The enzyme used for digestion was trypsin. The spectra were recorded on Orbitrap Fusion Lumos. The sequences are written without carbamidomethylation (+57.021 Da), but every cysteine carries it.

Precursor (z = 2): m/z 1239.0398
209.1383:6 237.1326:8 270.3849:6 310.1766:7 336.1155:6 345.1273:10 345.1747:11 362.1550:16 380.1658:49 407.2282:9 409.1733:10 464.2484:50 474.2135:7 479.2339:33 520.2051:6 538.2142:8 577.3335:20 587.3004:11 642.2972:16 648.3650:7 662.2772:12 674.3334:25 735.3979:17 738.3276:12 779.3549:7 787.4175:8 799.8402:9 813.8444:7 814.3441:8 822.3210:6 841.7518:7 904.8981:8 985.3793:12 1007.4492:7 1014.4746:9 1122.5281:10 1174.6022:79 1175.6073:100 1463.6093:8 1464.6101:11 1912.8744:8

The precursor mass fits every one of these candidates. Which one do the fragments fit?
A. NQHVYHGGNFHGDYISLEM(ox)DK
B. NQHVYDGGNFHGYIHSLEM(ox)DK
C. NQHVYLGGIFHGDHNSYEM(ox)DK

Candidate A. Matched b and y ion counts: 11 for A, 7 for B and 5 for C.

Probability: 0.99
Ions assigned:
mz,ion
380.1658,b3
479.2339,b4
674.3334,y6-CH4SO
362.1550,b3-H2O
642.2972,b5
738.3276,y6
345.1747,y3-CH4SO
1464.6101,b13 isotope
587.3004,y5-CH4SO
409.1733,y3
1122.5281,y10-CH4SO
1014.4746,y8
814.3441,b14++ isotope
904.8981,b16-H2O++
1463.6093,b13
538.2142,y4
787.4175,y7-CH4SO
779.3549,b6
1007.4492,b9
474.2135,y4-CH4SO
813.8444,b14++
520.2051,y4-H2O
336.1155,int. GDY